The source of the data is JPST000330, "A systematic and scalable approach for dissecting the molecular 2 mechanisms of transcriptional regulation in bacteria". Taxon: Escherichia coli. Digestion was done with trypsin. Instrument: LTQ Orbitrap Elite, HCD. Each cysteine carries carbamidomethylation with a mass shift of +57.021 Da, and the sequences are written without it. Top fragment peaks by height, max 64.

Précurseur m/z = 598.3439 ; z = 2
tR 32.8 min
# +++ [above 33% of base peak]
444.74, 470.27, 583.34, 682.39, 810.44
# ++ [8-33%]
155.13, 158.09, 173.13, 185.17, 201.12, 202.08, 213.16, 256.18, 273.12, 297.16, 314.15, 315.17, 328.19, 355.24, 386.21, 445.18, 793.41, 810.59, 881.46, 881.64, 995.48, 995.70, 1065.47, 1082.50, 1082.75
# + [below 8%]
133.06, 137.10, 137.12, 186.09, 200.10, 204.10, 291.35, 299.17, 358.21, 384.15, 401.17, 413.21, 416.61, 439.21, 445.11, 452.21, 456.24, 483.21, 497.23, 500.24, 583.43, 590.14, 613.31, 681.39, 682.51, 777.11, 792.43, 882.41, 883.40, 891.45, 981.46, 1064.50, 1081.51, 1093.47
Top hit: LSNAQVIDVTK[+8.0142] - 99%
PTMs: a heavy SILAC label on K11
Formula: C45[13C]6H90N12[15N]2O18
Precursor error: +2.8 ppm
Intensity explained: 29%
Bond coverage: 7 of 10
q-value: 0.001
Protein's organism: Escherichia coli
Observed mass: 1194.673 Da
Peak assignments: 155.13: y1; 256.18: y2; 355.24: y3; 470.27: y4; 201.12: b2; 315.17: b3; 386.21: b4; 137.12: y1-H2O; 297.16: b3-H2O; 173.13: a2; 358.21: a4; 273.12: SNA internal; 299.17: AQV internal; 314.15: NAQ internal; 328.19: VID internal